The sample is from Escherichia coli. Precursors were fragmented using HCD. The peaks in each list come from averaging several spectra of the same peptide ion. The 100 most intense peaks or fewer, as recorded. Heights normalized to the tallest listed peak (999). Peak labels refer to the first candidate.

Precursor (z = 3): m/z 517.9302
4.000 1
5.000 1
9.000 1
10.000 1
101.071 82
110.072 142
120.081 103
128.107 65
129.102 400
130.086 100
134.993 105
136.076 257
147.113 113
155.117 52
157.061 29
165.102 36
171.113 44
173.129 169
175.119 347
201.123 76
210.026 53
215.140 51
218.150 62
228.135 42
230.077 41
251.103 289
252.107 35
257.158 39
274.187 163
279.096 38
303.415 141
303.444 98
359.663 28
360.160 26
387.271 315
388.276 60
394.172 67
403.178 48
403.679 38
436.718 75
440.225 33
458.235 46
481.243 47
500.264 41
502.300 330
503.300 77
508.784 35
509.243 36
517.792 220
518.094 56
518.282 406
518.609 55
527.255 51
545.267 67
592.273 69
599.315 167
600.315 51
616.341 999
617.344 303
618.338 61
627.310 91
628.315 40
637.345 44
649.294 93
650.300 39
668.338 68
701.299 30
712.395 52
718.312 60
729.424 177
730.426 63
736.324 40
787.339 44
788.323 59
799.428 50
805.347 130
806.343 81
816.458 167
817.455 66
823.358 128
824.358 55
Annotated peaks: 101.07 is imm Q, 136.08 is imm Y, 173.13 is int. SL-CO, 175.12 is y1+, 201.12 is int. SL, 228.14 is int. LN, 230.08 is int. ND, 251.10 is a2+, 252.11 is a2+ iso1, 257.16 is y2-NH3+, 274.19 is y2+, 279.10 is b2+, 359.66 is b7-H2O++, 360.16 is b7-H2O++ iso1, 387.27 is y3+, 388.28 is y3+ iso1, 403.18 is b8-H2O++, 403.68 is b8-H2O++ iso1, 502.30 is y4+, 503.30 is y4+ iso1, 592.27 is b5+, 599.32 is y5-NH3+, 600.32 is y5-NH3+ iso1, 616.34 is y5+, 617.34 is y5+ iso1, 618.34 is y5+ iso2, 637.35 is y12++, 649.29 is b6+, 650.30 is b6+ iso1, 712.40 is y6-NH3+, 718.31 is b7-H2O+, 729.42 is y6+, 730.43 is y6+ iso1, 736.32 is b7+, 799.43 is y7-NH3+, 805.35 is b8-H2O+, 806.34 is b8-H2O+ iso1, 816.46 is y7+, 817.46 is y7+ iso1, 823.36 is b8+, 824.36 is b8+ iso1
Peptide call: DYKGQGSSLNDLVR
Estimated confidence: 99%
Also possible: nothing close
Formula: C65H106N20O24
Share of listed intensity explained: 63%
Bond coverage: 10 of 13
Stretches of unproven order: D1-Y2, K3-Q5